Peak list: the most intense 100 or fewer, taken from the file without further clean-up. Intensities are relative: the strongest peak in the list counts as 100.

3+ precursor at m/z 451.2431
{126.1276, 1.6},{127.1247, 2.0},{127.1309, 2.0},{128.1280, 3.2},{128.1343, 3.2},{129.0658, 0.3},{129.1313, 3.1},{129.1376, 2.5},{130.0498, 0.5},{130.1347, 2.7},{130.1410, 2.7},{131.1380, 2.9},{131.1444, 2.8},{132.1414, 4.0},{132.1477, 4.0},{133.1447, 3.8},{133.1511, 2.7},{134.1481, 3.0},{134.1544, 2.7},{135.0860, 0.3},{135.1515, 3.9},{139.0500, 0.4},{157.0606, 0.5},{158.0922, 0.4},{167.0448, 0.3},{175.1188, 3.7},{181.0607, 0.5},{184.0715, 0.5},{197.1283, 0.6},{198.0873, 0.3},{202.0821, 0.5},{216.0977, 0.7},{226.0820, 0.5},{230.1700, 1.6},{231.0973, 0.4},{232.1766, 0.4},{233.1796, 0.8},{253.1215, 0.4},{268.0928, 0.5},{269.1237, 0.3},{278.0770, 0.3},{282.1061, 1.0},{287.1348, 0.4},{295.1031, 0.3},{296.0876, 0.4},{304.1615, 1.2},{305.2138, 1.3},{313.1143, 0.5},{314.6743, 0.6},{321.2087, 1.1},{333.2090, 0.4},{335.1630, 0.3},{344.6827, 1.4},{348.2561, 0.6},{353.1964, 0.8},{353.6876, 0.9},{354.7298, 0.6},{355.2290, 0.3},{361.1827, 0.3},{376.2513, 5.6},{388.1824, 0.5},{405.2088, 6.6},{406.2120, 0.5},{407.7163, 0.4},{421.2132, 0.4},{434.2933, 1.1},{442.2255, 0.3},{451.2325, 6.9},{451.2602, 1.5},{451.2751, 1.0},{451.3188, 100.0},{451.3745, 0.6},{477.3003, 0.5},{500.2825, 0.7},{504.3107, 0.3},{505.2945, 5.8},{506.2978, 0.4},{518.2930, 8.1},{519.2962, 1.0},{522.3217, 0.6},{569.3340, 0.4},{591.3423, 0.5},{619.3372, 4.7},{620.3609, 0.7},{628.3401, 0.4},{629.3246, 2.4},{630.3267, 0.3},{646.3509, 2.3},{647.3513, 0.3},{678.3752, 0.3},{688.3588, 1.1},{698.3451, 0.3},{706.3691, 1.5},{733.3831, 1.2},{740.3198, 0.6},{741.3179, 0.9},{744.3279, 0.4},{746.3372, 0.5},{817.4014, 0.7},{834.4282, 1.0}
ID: [TMTpro]-AENSQLTER
Confidence: 99%
Modifications: a TMTpro tag on the N-terminus
Calculated monoisotopic mass: 1350.7064 Da
Share of listed intensity explained: 45%
Bonds covered: 8 of 8
Precursor neutral mass: 1350.707 Da
Order not shown by the fragments: none
What each peak is:
* 175.1188 = y1
* 304.1615 = y2
* 405.2088 = y3
* 518.2930 = y4
* 646.3509 = y5
* 733.3831 = y6
* 376.2513 = b1
* 505.2945 = b2
* 619.3372 = b3
* 706.3691 = b4
* 834.4282 = b5
* 158.0922 = y1-NH3
* 287.1348 = y2-NH3
* 388.1824 = y3-NH3
* 500.2825 = y4-H2O
* 628.3401 = y5-H2O
* 629.3246 = y5-NH3
* 314.6743 = y5-H2O²⁺
* 688.3588 = b4-H2O
* 817.4014 = b5-NH3
* 348.2561 = a1
* 477.3003 = a2
* 591.3423 = a3
* 678.3752 = a4
* 184.0715 = int(NS-H2O)
* 198.0873 = int(SQ-H2O)
* 202.0821 = int(NS)
* 216.0977 = int(SQ)
* 231.0973 = int(TE)
* 305.2138 = intact tag
* 126.1276 = tag reporter
* 127.1247 = tag reporter
* 127.1309 = tag reporter
* 128.1280 = tag reporter
* 128.1343 = tag reporter
* 129.1313 = tag reporter
* 129.1376 = tag reporter
* 130.1347 = tag reporter
* 130.1410 = tag reporter
* 131.1380 = tag reporter
* 131.1444 = tag reporter
* 132.1414 = tag reporter
* 132.1477 = tag reporter
* 133.1447 = tag reporter
* 133.1511 = tag reporter
* 134.1481 = tag reporter
* 134.1544 = tag reporter
* 135.1515 = tag reporter
* 406.2120 = y3 iso1
* 506.2978 = b2 iso1
* 519.2962 = y4 iso1
* 630.3267 = y5-NH3 iso1
* 647.3513 = y5 iso1

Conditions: Sample organism: Mus musculus. Sample details: extract: streptavidin-enriched biotinylated proteins; fraction: fraction 1. Proteolytic enzyme: trypsin. Fragmented by HCD.